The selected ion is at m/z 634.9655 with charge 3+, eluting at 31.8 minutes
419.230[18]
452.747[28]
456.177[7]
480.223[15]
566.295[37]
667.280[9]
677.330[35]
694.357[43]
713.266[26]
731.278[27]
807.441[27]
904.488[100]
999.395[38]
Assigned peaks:
ion	m/z
y4	419.23
y8^2	452.75
int(PGGPGN)	480.22
y5	566.30
b10-CH4SO	667.28
y6-NH3	677.33
y6	694.36
b10-H2O	713.27
b10	731.28
y7	807.44
y8	904.49
b13	999.40
First choice: SGGGM(ox)GGPGGPGNPLQFGQSK, 0.90
PTMs: oxidation on M5; Elemental formula: C79H123N25O28S; Monoisotopic mass: 1901.8690 Da; Precursor mass error: +3.0 ppm; Explained intensity: 98%; Bonds covered: 6 of 20; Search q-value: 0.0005; Measured neutral mass: 1901.875 Da

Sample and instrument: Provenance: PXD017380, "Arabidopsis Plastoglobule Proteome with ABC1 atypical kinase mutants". The sample is from Arabidopsis thaliana. Sample conditions: strain: Col-0; time: 2.5 weeks growth; medium: soil, 16 hour photoperiod. Enzyme used for proteolysis: trypsin. Instrument: Q Exactive.